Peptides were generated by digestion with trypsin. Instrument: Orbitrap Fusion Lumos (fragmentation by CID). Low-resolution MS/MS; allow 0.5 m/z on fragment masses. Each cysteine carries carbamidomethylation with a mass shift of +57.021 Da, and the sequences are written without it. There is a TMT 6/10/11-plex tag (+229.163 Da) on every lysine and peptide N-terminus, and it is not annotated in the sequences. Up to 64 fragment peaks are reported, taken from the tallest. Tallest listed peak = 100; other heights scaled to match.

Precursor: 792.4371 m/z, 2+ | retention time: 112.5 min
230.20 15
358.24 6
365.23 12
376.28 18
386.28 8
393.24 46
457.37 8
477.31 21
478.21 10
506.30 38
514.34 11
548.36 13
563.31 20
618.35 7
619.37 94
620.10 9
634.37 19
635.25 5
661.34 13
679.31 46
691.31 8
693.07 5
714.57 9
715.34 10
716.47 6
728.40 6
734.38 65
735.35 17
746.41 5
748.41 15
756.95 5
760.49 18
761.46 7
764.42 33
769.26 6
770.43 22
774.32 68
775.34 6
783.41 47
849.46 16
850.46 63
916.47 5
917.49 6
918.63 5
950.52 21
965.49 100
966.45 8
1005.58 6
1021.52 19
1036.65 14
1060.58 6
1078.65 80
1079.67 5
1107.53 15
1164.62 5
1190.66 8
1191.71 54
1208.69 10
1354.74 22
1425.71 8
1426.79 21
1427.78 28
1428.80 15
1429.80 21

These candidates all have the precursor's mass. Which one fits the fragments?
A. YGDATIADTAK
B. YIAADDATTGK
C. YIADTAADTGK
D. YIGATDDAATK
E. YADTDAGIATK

D, which is YIGATDDAATK. Matches among the b and y ions: 8 for A, 7 for B, 6 for C, 19 for D and 10 for E.

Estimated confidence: 99%
Peaks accounted for: 358.24: y(1)-H2O+; 365.23: a(1)+; 376.28: y(1)+; 393.24: b(1)+; 477.31: y(2)+; 506.30: b(2)+; 548.36: y(3)+; 563.31: b(3)+; 619.37: y(4)+; 634.37: b(4)+; 635.25: b(4)+ isotope; 734.38: y(5)+; 783.41: p-H2O++; 849.46: y(6)+; 850.46: b(6)+; 950.52: y(7)+; 965.49: b(7)+; 966.45: b(7)+ isotope; 1021.52: y(8)+; 1036.65: b(8)+; 1060.58: y(9)-H2O+; 1078.65: y(9)+; 1079.67: y(9)+ isotope; 1107.53: b(9)+; 1190.66: b(10)-H2O+; 1191.71: y(10)+; 1208.69: b(10)+